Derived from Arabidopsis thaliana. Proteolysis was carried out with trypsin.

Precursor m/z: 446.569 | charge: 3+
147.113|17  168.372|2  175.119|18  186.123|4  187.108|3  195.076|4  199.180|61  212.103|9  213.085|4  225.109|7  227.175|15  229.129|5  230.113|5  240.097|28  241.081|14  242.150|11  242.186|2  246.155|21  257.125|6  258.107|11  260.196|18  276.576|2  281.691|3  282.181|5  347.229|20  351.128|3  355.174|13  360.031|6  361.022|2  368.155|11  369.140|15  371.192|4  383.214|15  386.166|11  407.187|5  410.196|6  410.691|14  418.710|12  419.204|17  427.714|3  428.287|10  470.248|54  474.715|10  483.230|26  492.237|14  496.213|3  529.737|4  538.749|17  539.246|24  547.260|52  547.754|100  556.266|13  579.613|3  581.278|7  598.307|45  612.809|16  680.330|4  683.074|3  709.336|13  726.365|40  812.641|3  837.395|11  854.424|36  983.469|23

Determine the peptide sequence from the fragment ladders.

The neutral mass is 1336.685 Da for the 3+ precursor at m/z 446.569.

Reading from the C-terminal end, the y series starts at water plus a proton (19.018):
y1 175.119: +156.101 = R
y2 246.155: +71.036 = A
y3 383.214: +137.059 = H
y4 470.248: +87.034 = S
y5 598.307: +128.059 = Q
y6 726.365: +128.058 = Q
y7 854.424: +128.059 = Q
y8 983.469: +129.045 = E
From: last y ion; to: whole peptide (MH+); difference: 354.22 = an open gap

Combined: [354.22]EQQQSHAR. These steps give only the mass of each gap.

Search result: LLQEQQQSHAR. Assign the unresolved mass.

LLQ weighs 354.227, for the gap of 354.22.
The whole peptide comes to 1336.685 Da, against 1336.685 measured.

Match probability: 99%
Matched peaks: y(1) 175.119, y(2) 246.155, y(3) 383.214, y(4) 470.248, y(5) 598.307, y(6) 726.365, y(7) 854.424, y(7)^2 427.714, y(8) 983.469, y(8)^2 492.237, y(9)^2 556.266, y(10)^2 612.809, b(2) 227.175, y(2)-NH3 229.129, y(5)-NH3 581.278, y(6)-NH3 709.336, y(6)-NH3^2 355.174, y(7)-NH3 837.395, y(7)-H2O^2 418.710, y(7)-NH3^2 419.204, y(8)-H2O^2 483.230, y(9)-H2O^2 547.260, y(9)-NH3^2 547.754, a(2) 199.180, int. QE-CO 230.113, int. QE-H2O 240.097, int. LQ 242.150, int. QQ 257.125, int. QE 258.107, int. QEQ-H2O 368.155, int. LQE 371.192, int. QEQ 386.166